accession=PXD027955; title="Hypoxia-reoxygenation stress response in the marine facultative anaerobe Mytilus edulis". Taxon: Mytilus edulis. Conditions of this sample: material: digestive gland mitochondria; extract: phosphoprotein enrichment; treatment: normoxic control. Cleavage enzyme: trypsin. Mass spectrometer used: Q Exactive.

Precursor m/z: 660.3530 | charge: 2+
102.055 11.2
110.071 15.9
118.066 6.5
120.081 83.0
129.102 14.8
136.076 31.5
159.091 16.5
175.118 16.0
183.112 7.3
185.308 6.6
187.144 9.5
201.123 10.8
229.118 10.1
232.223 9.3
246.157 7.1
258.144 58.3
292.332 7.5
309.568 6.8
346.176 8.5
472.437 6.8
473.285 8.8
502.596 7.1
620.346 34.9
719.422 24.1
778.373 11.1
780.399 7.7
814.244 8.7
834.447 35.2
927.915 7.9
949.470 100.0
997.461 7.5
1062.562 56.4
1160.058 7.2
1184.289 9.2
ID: SGLIDDVFNLAR [99%]
Mods: none | Theoretical neutral mass: 1318.6881 Da | Error: +2.5 ppm | Cleavages seen: 8 of 11 | Residues whose order the peaks leave open: S1-L3, N9-L10
Peak labels:
mz,ion
175.118,y1
246.157,y2
473.285,y4
620.346,y5
719.422,y6
834.447,y7
949.470,y8
1062.562,y9
258.144,b3
201.123,internal ID-CO
229.118,internal ID
120.081,imm(F)